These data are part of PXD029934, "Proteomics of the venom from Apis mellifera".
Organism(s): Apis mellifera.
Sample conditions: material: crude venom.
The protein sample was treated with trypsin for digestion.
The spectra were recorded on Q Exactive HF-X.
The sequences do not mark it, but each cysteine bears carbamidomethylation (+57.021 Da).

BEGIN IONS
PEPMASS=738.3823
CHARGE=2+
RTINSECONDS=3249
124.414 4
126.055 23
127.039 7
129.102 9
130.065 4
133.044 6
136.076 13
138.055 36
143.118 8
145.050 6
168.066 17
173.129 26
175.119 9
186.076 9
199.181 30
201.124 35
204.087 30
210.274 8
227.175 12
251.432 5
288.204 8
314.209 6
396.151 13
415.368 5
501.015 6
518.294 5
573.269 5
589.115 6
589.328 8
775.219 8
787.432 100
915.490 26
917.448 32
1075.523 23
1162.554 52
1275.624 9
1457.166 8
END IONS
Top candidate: SLLSCQPTATEIR [near certain, 99%]
Elemental formula: C61H106N18O22S; Precursor mass error: +3.4 ppm; Share of listed intensity explained: 57%; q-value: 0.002; Protein: Uncharacterized protein LOC408666 (408666, A0A7M7M3X6); Precursor neutral mass: 1474.750 Da; Peptide ends: one end was not made by the enzyme; Order not fixed by the main ion series: S1-L2, P7-T8, T10-E11
Fragment ions: immonium C(cam) = 133.044; a2+ = 173.129; y1+ = 175.119; internal LL-CO = 199.181; b2+ = 201.124; internal LL = 227.175; y2+ = 288.204; b3+ = 314.209; y4+ = 518.294; y10-NH3++ = 573.269; y5+ = 589.328; y7+ = 787.432; y8+ = 915.490; y9+ = 1075.523; y10+ = 1162.554